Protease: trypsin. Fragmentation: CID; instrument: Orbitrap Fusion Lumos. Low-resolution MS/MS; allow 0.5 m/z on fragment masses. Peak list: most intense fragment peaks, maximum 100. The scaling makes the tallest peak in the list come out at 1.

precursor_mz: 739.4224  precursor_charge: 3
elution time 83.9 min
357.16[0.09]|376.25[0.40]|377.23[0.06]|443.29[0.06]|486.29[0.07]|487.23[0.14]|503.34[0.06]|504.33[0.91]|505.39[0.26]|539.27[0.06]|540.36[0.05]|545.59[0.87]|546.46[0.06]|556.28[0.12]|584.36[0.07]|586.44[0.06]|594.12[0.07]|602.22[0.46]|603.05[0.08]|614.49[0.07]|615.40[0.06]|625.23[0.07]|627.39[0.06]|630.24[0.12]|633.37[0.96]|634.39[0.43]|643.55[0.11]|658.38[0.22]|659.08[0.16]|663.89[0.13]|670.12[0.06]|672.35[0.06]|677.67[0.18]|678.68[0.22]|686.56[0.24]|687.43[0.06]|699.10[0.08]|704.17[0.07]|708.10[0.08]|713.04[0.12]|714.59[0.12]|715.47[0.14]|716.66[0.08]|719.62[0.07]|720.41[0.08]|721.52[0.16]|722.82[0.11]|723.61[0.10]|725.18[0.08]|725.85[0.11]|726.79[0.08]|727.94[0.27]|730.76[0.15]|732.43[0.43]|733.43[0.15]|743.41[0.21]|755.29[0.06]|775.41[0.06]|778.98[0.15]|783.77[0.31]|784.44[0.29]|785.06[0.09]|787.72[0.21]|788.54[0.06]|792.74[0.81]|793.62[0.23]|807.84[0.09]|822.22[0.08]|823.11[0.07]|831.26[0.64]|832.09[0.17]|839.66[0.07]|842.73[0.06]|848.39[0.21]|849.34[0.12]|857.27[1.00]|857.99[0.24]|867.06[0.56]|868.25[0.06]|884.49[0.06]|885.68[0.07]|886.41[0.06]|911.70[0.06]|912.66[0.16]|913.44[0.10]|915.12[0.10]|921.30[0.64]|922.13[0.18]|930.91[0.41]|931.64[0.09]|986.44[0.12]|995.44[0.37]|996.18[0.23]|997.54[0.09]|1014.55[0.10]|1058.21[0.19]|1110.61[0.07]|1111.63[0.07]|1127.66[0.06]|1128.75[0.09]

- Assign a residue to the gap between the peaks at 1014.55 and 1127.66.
  With a residue mass of 113.08, leucine or isoleucine (L/I) matches the gap of 113.11.

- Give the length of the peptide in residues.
  15 amino acid residues.

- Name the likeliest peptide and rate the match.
  LNEQASEEILK[TMT6plex]VEQK[TMT6plex] [near certain, 99%]

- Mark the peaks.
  {"357.16": "b3", "376.25": "y1", "377.23": "y1 13C", "486.29": "y2-H2O", "504.33": "y2", "505.39": "y2 13C", "539.27": "b5-NH3", "545.59": "y5^2", "556.28": "b5", "602.22": "y6^2", "633.37": "y3", "634.39": "y3 13C", "722.82": "y8^2", "732.43": "y4", "733.43": "y4 13C", "787.72": "y9^2", "792.74": "b12^2", "831.26": "y10^2", "857.27": "b13^2", "921.30": "b14^2", "930.91": "y12^2", "995.44": "y13^2", "1014.55": "b9", "1127.66": "b10"}

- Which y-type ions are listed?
  y1, y2, y3, y4, y5, y6, y8, y9, y10, y12 and y13.